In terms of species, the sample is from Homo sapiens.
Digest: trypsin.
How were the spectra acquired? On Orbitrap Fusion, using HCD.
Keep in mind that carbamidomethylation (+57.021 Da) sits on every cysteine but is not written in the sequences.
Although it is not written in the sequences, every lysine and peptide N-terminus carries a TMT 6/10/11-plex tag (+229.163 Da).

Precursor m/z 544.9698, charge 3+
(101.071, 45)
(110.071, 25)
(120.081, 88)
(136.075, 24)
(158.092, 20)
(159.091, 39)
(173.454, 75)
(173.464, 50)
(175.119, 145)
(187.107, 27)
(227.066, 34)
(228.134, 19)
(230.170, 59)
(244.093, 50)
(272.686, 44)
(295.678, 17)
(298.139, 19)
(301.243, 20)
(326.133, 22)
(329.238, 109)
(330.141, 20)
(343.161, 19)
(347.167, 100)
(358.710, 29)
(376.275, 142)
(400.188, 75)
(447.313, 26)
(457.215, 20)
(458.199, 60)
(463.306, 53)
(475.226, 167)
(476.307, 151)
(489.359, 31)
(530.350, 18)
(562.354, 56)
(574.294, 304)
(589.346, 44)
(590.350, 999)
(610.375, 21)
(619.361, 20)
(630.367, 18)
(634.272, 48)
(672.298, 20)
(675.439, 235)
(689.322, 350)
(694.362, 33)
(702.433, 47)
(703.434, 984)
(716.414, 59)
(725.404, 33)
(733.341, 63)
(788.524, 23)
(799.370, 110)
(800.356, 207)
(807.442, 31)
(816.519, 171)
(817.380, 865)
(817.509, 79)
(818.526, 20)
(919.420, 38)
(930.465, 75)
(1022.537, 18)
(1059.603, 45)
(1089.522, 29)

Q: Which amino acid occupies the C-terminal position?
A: Arginine, i.e. R.

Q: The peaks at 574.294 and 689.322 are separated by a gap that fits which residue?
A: The match is aspartate (D): gap 115.028, residue mass 115.027.

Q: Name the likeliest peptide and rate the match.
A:
* VFNLIQDVQGDR 99%

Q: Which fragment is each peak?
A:
* 101.07 = imm Q
* 120.08 = imm F
* 158.09 = y1-NH3
* 175.12 = y1
* 228.13 = int. NL
* 230.17 = cleaved tag
* 244.09 = int. QD
* 301.24 = a1
* 329.24 = b1
* 330.14 = y3-NH3
* 343.16 = int. QDV
* 347.17 = y3
* 400.19 = y7-H2O 2+
* 457.22 = y4-H2O
* 458.20 = y4-NH3
* 475.23 = y4
* 476.31 = b2
* 562.35 = a3
* 574.29 = y5
* 590.35 = b3
* 672.30 = y6-NH3
* 675.44 = a4
* 689.32 = y6
* 703.43 = b4
* 788.52 = a5
* 799.37 = y7-H2O
* 800.36 = y7-NH3
* 816.52 = b5
* 817.38 = y7
* 930.47 = y8
* 1059.60 = b7
Another precursor seems to contribute: TFESLVDFSK (3+, m/z 544.31): y1 376.28, y2 463.31, y3 610.38, b4 694.36, y4 725.40, b5 807.44